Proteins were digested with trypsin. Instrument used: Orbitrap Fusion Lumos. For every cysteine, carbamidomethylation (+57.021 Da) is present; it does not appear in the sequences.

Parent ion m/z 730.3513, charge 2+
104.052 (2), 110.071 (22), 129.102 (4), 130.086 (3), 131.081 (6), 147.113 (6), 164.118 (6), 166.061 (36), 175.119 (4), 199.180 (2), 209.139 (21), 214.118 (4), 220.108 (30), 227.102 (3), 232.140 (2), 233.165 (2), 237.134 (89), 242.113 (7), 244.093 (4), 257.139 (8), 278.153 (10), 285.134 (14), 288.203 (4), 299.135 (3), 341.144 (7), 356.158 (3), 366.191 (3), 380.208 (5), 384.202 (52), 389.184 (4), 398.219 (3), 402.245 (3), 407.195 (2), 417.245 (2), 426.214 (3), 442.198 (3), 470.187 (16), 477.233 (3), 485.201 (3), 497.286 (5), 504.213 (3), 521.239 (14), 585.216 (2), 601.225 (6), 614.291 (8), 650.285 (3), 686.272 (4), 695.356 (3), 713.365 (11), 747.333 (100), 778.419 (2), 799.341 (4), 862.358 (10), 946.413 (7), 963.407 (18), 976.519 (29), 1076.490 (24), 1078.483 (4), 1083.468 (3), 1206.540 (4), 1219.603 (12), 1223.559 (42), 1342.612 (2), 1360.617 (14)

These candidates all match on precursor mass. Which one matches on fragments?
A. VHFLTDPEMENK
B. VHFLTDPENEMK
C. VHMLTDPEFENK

B

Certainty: confident, 99%
Annotation:
- 104.052: M immonium
- 110.071: H immonium
- 129.102: y1-H2O
- 130.086: y1-NH3
- 147.113: y1
- 209.139: a2
- 227.102: int. PE
- 237.134: b2
- 244.093: int. EN
- 257.139: int. HF-CO
- 278.153: y2
- 285.134: int. HF
- 341.144: int. PEN
- 366.191: b3-H2O
- 384.202: b3
- 389.184: y3-H2O
- 398.219: int. HFL
- 407.195: y3
- 470.187: int. PENE
- 477.233: int. FLTD
- 497.286: b4
- 504.213: y4-NH3
- 521.239: y4
- 601.225: int. PENEM
- 650.285: y5
- 695.356: b6-H2O
- 713.365: b6
- 747.333: y6
- 862.358: y7
- 963.407: y8
- 1076.490: y9
- 1206.540: y10-NH3
- 1223.559: y10
- 1342.612: y11-H2O
- 1360.617: y11